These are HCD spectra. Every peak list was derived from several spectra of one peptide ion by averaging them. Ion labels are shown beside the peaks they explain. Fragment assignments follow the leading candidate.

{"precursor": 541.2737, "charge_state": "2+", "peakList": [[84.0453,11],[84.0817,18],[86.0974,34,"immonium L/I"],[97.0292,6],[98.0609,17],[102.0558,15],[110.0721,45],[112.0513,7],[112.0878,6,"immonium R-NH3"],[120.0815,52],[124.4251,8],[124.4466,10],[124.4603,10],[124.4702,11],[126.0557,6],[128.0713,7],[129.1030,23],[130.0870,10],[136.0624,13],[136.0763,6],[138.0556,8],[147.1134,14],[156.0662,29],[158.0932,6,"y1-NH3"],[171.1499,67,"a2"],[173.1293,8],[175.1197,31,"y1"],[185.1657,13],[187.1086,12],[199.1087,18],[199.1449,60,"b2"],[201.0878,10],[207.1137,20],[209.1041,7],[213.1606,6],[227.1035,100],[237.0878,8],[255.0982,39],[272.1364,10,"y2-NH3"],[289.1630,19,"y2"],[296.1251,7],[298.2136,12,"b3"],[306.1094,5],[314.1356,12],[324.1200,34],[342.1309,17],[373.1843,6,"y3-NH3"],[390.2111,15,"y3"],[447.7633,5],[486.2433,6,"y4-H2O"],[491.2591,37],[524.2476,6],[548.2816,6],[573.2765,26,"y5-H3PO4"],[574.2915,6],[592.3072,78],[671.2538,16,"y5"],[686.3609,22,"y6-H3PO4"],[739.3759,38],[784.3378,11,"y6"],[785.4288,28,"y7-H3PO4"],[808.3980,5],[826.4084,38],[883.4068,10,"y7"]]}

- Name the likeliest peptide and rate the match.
  VVVLS[+79.9663]NTNR, probability 95%

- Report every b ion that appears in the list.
  b2 and b3.